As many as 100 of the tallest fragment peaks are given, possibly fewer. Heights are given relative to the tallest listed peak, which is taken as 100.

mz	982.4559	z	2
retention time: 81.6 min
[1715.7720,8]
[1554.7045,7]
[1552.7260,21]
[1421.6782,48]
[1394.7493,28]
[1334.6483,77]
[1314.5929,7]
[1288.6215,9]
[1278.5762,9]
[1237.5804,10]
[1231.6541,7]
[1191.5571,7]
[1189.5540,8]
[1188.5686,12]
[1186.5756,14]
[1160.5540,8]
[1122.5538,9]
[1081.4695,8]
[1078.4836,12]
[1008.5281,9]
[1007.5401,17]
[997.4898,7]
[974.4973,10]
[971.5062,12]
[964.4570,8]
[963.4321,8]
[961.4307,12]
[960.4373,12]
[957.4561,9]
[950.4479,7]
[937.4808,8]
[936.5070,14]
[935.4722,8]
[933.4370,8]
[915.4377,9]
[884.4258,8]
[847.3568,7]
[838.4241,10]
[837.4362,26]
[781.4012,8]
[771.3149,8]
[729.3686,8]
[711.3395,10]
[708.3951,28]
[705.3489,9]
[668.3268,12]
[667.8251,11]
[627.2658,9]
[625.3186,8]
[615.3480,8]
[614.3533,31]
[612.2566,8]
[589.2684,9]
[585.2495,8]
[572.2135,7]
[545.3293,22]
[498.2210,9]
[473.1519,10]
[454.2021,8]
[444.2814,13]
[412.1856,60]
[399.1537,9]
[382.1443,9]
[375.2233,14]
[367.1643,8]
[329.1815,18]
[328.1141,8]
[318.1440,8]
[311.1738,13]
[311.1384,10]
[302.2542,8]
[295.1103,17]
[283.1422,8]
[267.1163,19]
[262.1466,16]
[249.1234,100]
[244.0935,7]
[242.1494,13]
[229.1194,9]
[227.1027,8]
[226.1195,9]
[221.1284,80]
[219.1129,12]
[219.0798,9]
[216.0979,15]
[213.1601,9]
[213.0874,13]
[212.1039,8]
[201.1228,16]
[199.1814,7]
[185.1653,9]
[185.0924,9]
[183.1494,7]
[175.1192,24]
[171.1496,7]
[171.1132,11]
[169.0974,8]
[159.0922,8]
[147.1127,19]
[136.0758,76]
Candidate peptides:
1) TFYMSPDDAVEYGLIDK 99%
Matched intensity: 56%; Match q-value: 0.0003; Protein match: ATP-dependent Clp protease proteolytic subunit (CLP, D7G416); Residues: 274-290; Species: Ectocarpus siliculosus
Peak annotations: 136.0758 (immonium Y), 147.1127 (y(1)), 171.1132 (internal AV), 185.0924 (internal SP), 201.1228 (internal VE-CO), 213.0874 (internal PD), 219.0798 (internal MS), 221.1284 (a(2)), 229.1194 (internal VE), 249.1234 (b(2)), 267.1163 (internal YM-CO), 283.1422 (internal FY-CO), 295.1103 (internal YM), 311.1384 (internal FY), 328.1141 (internal PDD), 375.2233 (y(3)), 382.1443 (internal YMS), 399.1537 (internal PDDA), 412.1856 (b(3)), 498.2210 (internal PDDAV), 545.3293 (y(5)), 612.2566 (b(5)-H2O), 627.2658 (internal PDDAVE), 667.8251 (y(12)^2+), 668.3268 (y(12)^2+ isotope), 708.3951 (y(6)), 711.3395 (y(13)^2+), 837.4362 (y(7)), 936.5070 (y(8)), 1007.5401 (y(9)), 1122.5538 (y(10)), 1237.5804 (y(11)), 1334.6483 (y(12)), 1421.6782 (y(13)), 1552.7260 (y(14)), 1715.7720 (y(15))

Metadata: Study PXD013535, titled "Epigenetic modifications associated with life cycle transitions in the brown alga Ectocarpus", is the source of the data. The sample was taken from Ectocarpus siliculosus. Sample conditions: strain: Ec32; material: histones from isolated nuclei; extract: acid-extracted histones, SDS-PAGE gel band, protease digest. Digestion: trypsin. Measured on Q Exactive HF-X (HCD).